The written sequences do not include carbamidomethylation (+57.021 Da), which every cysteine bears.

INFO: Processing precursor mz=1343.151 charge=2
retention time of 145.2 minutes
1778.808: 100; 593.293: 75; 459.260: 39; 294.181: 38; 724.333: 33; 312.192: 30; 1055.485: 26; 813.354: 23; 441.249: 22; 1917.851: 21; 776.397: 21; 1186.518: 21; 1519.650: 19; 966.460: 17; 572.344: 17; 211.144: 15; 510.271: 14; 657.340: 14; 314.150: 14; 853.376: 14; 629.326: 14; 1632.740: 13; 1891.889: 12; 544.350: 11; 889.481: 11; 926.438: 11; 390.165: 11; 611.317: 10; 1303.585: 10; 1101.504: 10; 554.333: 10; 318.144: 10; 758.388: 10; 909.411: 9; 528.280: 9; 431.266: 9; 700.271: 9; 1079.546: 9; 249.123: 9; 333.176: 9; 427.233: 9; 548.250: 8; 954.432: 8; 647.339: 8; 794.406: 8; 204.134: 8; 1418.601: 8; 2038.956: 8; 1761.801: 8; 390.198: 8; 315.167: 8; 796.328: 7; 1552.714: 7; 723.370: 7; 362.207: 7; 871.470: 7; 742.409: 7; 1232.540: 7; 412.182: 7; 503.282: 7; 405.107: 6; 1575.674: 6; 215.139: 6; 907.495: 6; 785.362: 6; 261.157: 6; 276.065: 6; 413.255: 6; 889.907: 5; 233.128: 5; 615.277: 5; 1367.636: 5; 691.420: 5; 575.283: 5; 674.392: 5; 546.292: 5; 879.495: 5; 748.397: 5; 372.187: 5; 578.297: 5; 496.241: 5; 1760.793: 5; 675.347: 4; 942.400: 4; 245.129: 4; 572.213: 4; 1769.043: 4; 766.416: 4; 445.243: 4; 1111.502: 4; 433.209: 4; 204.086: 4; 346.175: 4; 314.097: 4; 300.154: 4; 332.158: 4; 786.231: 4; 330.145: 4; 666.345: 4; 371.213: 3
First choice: TSFPLTFIPEANCQILEMPYEGK (confidence 0.99)
Calculated monoisotopic mass: 2684.2866 Da
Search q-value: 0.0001
Protein: Serpin B6 (LOC115569725, A0A671Z2S5)
Position in protein: 242-264
Order not fixed by the main ion series: T1-P4, P9-E10, A11-N12, C13-Q14, G22-K23
Annotated peaks: 204.134 -> y2+ | 294.181 -> internal PLT-H2O | 312.192 -> internal PLT | 314.150 -> internal SFP-H2O | 315.167 -> y3-H2O+ | 318.144 -> b3-H2O+ | 332.158 -> internal SFP | 333.176 -> y3+ | 362.207 -> internal LTF | 390.165 -> internal PYE | 412.182 -> internal PEAN | 433.209 -> b4+ | 445.243 -> internal SFPL | 459.260 -> internal FPLT | 496.241 -> y4+ | 528.280 -> b5-H2O+ | 546.292 -> b5+ | 572.213 -> internal PEANC | 572.344 -> internal PLTFI | 575.283 -> y5-H2O+ | 593.293 -> y5+ | 629.326 -> b6-H2O+ | 647.339 -> b6+ | 700.271 -> internal PEANCQ | 724.333 -> y6+ | 766.416 -> a7+ | 776.397 -> b7-H2O+ | 794.406 -> b7+ | 853.376 -> y7+ | 879.495 -> a8+ | 889.481 -> b8-H2O+ | 889.907 -> y15++ | 907.495 -> b8+ | 966.460 -> y8+ | 1079.546 -> y9+ | 1367.636 -> y11+ | 1552.714 -> y13+ | 1760.793 -> y15-H2O+ | 1761.801 -> y15-H2O+ M+1 | 1778.808 -> y15+ | 1891.889 -> y16+ | 2038.956 -> y17+

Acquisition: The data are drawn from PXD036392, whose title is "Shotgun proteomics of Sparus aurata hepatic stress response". Material from Sparus aurata was analysed. Conditions of this sample: material: liver; trial: net handling; time: 45 days. Enzyme used for proteolysis: trypsin. What were the spectra measured on? Q Exactive.